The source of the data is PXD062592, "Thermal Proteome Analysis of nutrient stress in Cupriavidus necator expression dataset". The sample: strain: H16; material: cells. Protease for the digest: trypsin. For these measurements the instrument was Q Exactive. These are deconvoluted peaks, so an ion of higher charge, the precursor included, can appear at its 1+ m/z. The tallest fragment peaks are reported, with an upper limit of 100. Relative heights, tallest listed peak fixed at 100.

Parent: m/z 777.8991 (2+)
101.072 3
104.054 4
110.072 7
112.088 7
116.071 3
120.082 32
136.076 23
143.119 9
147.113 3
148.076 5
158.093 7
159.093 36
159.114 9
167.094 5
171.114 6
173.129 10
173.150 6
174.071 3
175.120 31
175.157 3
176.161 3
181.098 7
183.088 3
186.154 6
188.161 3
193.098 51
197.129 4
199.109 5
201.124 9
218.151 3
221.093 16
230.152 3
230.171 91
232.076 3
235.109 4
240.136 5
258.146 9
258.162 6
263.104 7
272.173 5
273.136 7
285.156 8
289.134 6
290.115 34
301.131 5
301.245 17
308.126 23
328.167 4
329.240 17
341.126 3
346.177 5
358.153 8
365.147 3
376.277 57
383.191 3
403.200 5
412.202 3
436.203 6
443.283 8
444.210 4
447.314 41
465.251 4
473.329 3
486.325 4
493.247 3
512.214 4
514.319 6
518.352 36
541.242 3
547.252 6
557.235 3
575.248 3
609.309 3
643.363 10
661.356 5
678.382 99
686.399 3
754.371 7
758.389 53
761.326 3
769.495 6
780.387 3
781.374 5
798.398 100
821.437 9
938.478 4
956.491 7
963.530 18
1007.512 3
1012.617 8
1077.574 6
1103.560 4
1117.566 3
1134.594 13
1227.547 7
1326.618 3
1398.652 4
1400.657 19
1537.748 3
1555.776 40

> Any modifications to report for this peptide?
Yes, the peptide has carbamidomethylation on C9 and a TMT 6/10/11-plex tag on K12.

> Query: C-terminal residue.
K, that is, lysine.

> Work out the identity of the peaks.
678.382 y4, 230.171 tag ion, 376.277 y1, 193.098 a2, 447.314 y2, 159.093 immonium W, 518.352 y3, 290.115 b3-H2O, 136.076 immonium Y, 308.126 b3, 963.530 y6, 221.093 b2, 1134.594 y8, 258.146 SLG internal, 358.153 GNW internal, 285.156 LGN internal, 1077.574 y7, 403.200 b4-H2O, 240.136 SLG-H2O internal, 661.356 y4-NH3, 575.248 b6-NH3, 761.326 b7-NH3, 1117.566 y8-NH3

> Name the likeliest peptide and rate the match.
GYSLGNWVC[Carbamidomethyl]AAK[TMT6plex]
Confidence: 99%

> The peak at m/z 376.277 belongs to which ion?
The identity of the m/z 376.277 peak is y1: the last residue (K), charge 1+.

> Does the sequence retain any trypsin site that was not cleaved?
Count: 0.

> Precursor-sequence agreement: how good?
Expected m/z 777.9004; deviation -1.7 ppm.

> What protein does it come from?
Lysozyme C (LYZ, P00698, Gallus gallus), residues 40 to 51.